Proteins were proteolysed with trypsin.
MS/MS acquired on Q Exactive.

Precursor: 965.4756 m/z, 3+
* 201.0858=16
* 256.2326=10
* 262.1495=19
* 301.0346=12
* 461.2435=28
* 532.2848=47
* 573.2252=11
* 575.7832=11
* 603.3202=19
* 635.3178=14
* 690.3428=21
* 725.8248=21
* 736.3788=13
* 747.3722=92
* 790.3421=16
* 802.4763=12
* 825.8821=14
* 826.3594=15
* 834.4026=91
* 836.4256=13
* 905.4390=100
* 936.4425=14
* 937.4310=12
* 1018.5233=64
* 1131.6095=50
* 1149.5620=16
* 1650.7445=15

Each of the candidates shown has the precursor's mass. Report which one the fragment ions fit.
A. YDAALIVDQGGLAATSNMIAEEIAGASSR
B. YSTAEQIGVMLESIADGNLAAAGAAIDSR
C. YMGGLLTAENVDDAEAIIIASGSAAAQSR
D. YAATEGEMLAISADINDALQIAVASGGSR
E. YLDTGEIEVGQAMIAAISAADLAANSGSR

Choose C, YMGGLLTAENVDDAEAIIIASGSAAAQSR. The b and y ion matches total 1 for A, 1 for B, 15 for C, 2 for D and 1 for E.

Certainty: 0.99
Peak assignments:
- 201.0858: int. AE
- 262.1495: y2
- 461.2435: y4
- 532.2848: y5
- 603.3202: y6
- 635.3178: b6
- 690.3428: y7
- 736.3788: b7
- 747.3722: y8
- 834.4026: y9
- 905.4390: y10
- 936.4425: b9
- 1018.5233: y11
- 1131.6095: y12
- 1149.5620: b11
- 1650.7445: b16